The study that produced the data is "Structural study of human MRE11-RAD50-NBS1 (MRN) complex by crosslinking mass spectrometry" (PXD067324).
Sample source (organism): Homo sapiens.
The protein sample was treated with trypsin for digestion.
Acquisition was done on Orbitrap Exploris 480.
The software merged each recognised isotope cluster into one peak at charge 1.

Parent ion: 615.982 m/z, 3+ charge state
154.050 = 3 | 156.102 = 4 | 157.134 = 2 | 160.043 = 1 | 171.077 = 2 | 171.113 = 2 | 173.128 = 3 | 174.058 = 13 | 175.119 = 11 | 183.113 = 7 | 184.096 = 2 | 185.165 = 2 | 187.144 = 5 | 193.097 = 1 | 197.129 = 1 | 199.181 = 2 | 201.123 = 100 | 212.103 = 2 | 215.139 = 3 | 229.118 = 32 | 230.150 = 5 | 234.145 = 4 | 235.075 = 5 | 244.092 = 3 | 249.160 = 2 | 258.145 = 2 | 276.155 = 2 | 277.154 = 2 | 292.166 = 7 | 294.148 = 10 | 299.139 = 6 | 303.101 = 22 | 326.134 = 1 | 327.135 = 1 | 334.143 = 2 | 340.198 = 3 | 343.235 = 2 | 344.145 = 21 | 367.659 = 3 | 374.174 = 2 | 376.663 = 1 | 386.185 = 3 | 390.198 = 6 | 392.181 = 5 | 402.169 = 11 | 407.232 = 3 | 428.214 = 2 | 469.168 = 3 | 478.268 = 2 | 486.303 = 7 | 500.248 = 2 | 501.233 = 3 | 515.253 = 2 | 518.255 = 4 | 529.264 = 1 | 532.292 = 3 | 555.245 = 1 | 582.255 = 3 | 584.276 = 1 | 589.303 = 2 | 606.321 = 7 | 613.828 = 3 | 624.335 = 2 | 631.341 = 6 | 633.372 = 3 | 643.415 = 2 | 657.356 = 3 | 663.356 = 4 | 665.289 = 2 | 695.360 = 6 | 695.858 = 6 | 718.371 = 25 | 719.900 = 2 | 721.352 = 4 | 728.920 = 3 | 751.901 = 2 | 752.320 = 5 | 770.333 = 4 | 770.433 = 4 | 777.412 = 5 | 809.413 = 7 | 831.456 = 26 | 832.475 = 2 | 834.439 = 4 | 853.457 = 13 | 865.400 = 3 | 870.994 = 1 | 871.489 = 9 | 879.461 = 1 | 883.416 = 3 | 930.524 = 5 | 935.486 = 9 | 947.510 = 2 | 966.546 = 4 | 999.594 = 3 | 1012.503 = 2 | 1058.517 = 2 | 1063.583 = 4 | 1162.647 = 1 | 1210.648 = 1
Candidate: DLDIYYKTLDQAIM(+15.99)K
Match confidence: very strong, 99%
Calculated mass: 1844.9230 Da
Backbone bonds with an ion: 12 of 14
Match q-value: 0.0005
Protein: DNA repair protein RAD50 (RAD50, Q92878)
Taxon: Homo sapiens
Measured neutral mass: 1844.924 Da
Order taken from the database: D1-L2, M14-K15
Annotation: 187.14 is TL-CO internal; 197.13 is TL-H2O internal; 201.12 is a2; 215.14 is TL internal; 229.12 is b2; 230.15 is y2-CH4SO; 244.09 is DQ internal; 249.16 is IY-CO internal; 277.15 is IY internal; 292.17 is YK internal; 294.15 is y2; 299.14 is YY-CO internal; 326.13 is b3-H2O; 327.14 is YY internal; 343.24 is y3-CH4SO; 344.15 is b3; 392.18 is DIY internal; 407.23 is y3; 428.21 is LDQA internal; 478.27 is y4; 532.29 is y9^2+; 555.25 is DIYY internal; 589.30 is y5-NH3; 606.32 is y5; 613.83 is y10^2+; 657.36 is y6-CH4SO; 663.36 is y11-CH4SO^2+; 695.36 is y11^2+; 695.86 is y11^2+ isotope; 719.90 is y12-CH4SO^2+; 721.35 is y6; 751.90 is y12^2+; 777.41 is y13-CH4SO^2+; 809.41 is y13^2+; 834.44 is y7; 871.49 is y8-CH4SO; 935.49 is y8; 1012.50 is b8; 1063.58 is y9; 1162.65 is y10-CH4SO